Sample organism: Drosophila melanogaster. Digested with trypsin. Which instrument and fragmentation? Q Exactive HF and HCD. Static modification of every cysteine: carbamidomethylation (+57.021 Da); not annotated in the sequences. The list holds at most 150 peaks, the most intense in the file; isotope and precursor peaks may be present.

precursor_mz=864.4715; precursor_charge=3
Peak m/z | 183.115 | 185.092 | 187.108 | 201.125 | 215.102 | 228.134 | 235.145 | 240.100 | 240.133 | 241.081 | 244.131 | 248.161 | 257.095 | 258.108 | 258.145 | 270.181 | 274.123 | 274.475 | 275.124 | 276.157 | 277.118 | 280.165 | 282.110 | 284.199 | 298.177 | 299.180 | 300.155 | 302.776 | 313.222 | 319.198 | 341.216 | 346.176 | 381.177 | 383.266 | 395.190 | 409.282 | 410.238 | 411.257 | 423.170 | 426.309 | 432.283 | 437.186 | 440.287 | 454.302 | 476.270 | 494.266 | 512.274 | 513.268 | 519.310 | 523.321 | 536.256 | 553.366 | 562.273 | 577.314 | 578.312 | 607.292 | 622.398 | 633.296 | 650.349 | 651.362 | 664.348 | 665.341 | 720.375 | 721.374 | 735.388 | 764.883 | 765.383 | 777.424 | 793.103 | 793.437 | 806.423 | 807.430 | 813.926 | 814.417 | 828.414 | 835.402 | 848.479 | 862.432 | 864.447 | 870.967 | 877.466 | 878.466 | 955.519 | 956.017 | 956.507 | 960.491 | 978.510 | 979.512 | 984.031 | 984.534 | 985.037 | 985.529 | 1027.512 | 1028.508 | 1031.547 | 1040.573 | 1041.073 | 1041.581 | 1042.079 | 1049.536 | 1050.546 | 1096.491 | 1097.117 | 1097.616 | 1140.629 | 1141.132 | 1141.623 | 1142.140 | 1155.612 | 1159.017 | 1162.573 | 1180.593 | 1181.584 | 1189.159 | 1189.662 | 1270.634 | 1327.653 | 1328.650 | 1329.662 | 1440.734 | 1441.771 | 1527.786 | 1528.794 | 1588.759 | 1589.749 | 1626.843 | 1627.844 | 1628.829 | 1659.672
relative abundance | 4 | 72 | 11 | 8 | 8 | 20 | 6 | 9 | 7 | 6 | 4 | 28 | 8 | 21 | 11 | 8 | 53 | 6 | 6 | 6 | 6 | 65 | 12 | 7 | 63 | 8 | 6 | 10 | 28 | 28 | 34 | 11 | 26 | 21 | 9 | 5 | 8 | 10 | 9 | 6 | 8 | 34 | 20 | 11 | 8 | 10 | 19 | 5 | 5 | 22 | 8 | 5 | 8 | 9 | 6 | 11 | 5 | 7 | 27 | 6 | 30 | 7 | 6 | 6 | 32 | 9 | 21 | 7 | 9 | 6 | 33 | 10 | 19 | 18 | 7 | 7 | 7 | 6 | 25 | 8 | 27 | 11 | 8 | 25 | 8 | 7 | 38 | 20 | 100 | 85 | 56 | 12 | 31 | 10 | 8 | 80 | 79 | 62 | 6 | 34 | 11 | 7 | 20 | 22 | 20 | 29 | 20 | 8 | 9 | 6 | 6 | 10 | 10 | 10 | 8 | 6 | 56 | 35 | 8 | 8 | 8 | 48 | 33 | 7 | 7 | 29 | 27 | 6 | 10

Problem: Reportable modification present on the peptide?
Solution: No, nothing to report.

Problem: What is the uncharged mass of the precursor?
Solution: Applying (m/z − 1.00728) × 3 yields 2590.393 Da.

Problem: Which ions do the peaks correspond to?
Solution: 248.161 is y(2)+, 319.198 is y(3)+, 432.283 is y(4)+, 519.310 is y(5)+, 650.349 is y(6)+, 765.383 is y(7)+, 1027.512 is y(9)+, 1155.612 is y(10)+, 1270.634 is y(11)+, 1327.653 is y(12)+, 1440.734 is y(13)+, 1527.786 is y(14)+, 1626.843 is y(15)+, 813.926 is y(15)++, 955.519 is y(18)++, 984.031 is y(19)++, 1040.573 is y(20)++, 1097.117 is y(21)++, 1140.629 is y(22)++, 1189.159 is y(23)++, 793.103 is y(23)+++, 215.102 is b(2)+, 512.274 is b(5)+, 381.177 is b(4)-H2O+, 494.266 is b(5)-H2O+, 187.108 is a(2)+, 228.134 is int IGG, 240.133 is int SIG-H2O, 258.145 is int SIG, 280.165 is int PSI-H2O, 284.199 is int IIG, 298.177 is int PSI, 341.216 is int IIGG, 383.266 is int GLIV, 299.180 is int PSI isotope, 793.437 is y(23)+++ isotope, 984.534 is y(19)++ isotope, 985.037 is y(19)++ 2nd isotope, 1028.508 is y(9)+ isotope, 1041.073 is y(20)++ isotope, 1041.581 is y(20)++ 2nd isotope, 1042.079 is y(20)++ 3rd isotope, 1097.616 is y(21)++ isotope, 1141.132 is y(22)++ isotope, 1189.662 is y(23)++ isotope, 1328.650 is y(12)+ isotope, 1329.662 is y(12)+ 2nd isotope, 1528.794 is y(14)+ isotope, 1627.844 is y(15)+ isotope

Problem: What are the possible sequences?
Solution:
#1 VDPSIIGGLIVSIGDKYVDMSIATK [0.99]